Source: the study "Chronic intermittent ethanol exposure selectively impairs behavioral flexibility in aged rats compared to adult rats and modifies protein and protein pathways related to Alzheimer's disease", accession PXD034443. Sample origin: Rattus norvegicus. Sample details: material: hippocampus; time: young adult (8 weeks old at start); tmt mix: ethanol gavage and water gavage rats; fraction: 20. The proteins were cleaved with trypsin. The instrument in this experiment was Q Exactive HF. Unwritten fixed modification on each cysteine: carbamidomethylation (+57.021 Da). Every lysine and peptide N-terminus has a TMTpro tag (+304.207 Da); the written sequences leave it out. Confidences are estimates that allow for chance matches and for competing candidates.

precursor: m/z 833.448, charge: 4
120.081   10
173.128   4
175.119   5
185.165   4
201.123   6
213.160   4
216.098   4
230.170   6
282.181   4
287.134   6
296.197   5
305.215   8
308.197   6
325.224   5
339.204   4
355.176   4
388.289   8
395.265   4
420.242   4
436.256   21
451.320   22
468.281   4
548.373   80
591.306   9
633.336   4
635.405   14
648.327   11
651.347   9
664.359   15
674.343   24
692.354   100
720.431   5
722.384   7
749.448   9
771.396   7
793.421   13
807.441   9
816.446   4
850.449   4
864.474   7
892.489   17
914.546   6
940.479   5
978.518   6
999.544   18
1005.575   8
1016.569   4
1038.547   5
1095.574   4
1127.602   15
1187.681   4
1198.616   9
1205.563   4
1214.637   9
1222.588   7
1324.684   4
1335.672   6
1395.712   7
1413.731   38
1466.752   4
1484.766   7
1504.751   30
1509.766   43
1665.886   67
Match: DNGTPPLQSQAAVIVTVLDENDNSPK 99%
PTMs: only the fixed ones
Calculated monoisotopic mass: 3329.7600 Da
Share of listed intensity explained: 69%
Backbone bonds with an ion: 16 of 25
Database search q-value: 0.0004
Protein match: Protocadherin 9 (Pcdh9, A0A8I5ZK96)
Residues: 546-571
Species: Rattus norvegicus
Measured neutral mass: 3329.763 Da
Order taken from the database: N2-G3, P5-L7, Q10-A11, V13-V17, D19-E20
Labelled peaks:
| m/z | ion |
|---|---|
| 451.32 | y1 |
| 548.37 | y2 |
| 635.41 | y3 |
| 749.45 | y4 |
| 864.47 | y5 |
| 978.52 | y6 |
| 1222.59 | y8 |
| 1335.67 | y9 |
| 420.24 | b1 |
| 591.31 | b3 |
| 692.35 | b4 |
| 999.54 | b7 |
| 1127.60 | b8 |
| 1214.64 | b9 |
| 1413.73 | b11 |
| 1484.77 | b12 |
| 1205.56 | y8-NH3 |
| 674.34 | b4-H2O |
| 771.40 | b5-H2O |
| 1324.68 | b10-H2O |
| 1395.71 | b11-H2O |
| 1466.75 | b12-H2O |
| 664.36 | a4 |
| 1665.89 | prec²⁺ |
| 173.13 | int(VT-CO) |
| 185.17 | int(VI-CO) |
| 201.12 | int(VT) |
| 213.16 | int(VI) |
| 216.10 | int(QS) |
| 287.13 | int(SQA) |
| 308.20 | int(PPL) |
| 339.20 | int(PLQ) |
| 436.26 | int(PPLQ) |
| 651.35 | int(PPLQSQ) |
| 305.22 | intact tag |